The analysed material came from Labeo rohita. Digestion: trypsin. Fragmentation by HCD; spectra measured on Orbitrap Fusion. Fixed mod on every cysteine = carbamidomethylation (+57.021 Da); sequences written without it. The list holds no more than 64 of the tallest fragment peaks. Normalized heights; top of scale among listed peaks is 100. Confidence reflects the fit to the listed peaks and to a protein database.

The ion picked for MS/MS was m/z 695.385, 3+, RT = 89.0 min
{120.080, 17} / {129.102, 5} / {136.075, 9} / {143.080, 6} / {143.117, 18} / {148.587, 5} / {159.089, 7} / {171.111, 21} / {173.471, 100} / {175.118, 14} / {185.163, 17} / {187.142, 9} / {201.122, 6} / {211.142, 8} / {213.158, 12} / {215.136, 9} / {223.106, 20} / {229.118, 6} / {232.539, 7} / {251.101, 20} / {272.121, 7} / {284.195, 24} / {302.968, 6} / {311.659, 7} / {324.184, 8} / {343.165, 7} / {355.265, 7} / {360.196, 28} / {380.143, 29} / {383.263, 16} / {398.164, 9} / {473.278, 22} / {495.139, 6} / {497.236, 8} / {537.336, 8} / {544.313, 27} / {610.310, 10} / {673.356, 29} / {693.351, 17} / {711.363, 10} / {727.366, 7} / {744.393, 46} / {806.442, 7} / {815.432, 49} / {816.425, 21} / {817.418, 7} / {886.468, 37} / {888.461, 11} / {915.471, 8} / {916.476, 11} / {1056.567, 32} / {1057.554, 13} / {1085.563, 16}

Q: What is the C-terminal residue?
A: That is arginine (R).

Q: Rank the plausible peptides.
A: VAIVTASTDGIGLAAAEALGQR
Certainty: 0.99

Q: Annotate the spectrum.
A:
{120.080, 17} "?" / {129.102, 5} "?" / {136.075, 9} "?" / {143.080, 6} "int(AA)" / {143.117, 18} "a(2)" / {148.587, 5} "?" / {159.089, 7} "?" / {171.111, 21} "b(2)" / {173.471, 100} "?" / {175.118, 14} "y(1)" / {185.163, 17} "int(IV-CO)" / {187.142, 9} "?" / {201.122, 6} "int(VT)" / {211.142, 8} "?" / {213.158, 12} "int(IV)" / {215.136, 9} "?" / {223.106, 20} "?" / {229.118, 6} "?" / {232.539, 7} "?" / {251.101, 20} "?" / {272.121, 7} "int(AAE)" / {284.195, 24} "b(3)" / {302.968, 6} "?" / {311.659, 7} "?" / {324.184, 8} "?" / {343.165, 7} "y(3)-NH3" / {355.265, 7} "a(4)" / {360.196, 28} "y(3)" / {380.143, 29} "?" / {383.263, 16} "b(4)" / {398.164, 9} "?" / {473.278, 22} "y(4)" / {495.139, 6} "?" / {497.236, 8} "?" / {537.336, 8} "b(6)-H2O" / {544.313, 27} "y(5)" / {610.310, 10} "?" / {673.356, 29} "y(6)" / {693.351, 17} "?" / {711.363, 10} "?" / {727.366, 7} "y(7)-NH3" / {744.393, 46} "y(7)" / {806.442, 7} "?" / {815.432, 49} "y(8)" / {816.425, 21} "?" / {817.418, 7} "?" / {886.468, 37} "y(9)" / {888.461, 11} "?" / {915.471, 8} "b(10)" / {916.476, 11} "?" / {1056.567, 32} "y(11)" / {1057.554, 13} "?" / {1085.563, 16} "b(12)"

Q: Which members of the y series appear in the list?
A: y1, y3, y4, y5, y6, y7, y8, y9 and y11.

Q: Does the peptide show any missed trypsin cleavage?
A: Count: 0.

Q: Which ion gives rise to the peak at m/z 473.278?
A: The signal at m/z 473.278 corresponds to y(4), namely the last 4 residues (LGQR), charge 1+.

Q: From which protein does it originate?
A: Dehydrogenase reductase SDR family member 4-like protein (H4Q32_001745, A0ABQ8MIU2), residues 32 to 53; it is shared, with other genes numbering 1.